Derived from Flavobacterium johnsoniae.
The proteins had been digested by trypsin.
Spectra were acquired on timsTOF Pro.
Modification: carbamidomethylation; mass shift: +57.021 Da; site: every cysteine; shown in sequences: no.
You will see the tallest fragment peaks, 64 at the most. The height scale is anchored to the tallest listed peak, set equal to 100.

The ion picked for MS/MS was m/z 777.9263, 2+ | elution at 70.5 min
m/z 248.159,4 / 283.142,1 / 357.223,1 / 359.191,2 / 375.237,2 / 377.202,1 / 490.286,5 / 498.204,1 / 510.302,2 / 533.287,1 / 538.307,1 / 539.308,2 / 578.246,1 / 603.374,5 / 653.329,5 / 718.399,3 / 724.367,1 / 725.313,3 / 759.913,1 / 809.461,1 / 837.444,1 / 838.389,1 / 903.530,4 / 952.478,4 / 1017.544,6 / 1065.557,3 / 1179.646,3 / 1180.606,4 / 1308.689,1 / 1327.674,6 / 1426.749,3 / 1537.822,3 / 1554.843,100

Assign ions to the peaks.
248.16: y2, 377.20: y3, 490.29: y4, 603.37: y5, 718.40: y6, 1017.54: y9, 1180.61: y10, 1327.67: y11, 1426.75: y12, 375.24: b3, 538.31: b4, 653.33: b5, 724.37: b6, 837.44: b7, 952.48: b8, 1065.56: b9, 533.29: b9(2+), 359.19: y3-H2O, 357.22: b3-H2O, 1554.84: prec

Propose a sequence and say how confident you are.
KVFYDAIDIIETK (99%)

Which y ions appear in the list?
y2, y3, y4, y5, y6, y9, y10, y11 and y12.

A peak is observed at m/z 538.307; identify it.
The peak at m/z 538.307 is the ion b4, which here means the first 4 residues (KVFY), charge 1+.

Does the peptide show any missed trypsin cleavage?
1 left uncut: after K1.

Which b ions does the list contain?
b3, b4, b5, b6, b7, b8 and b9.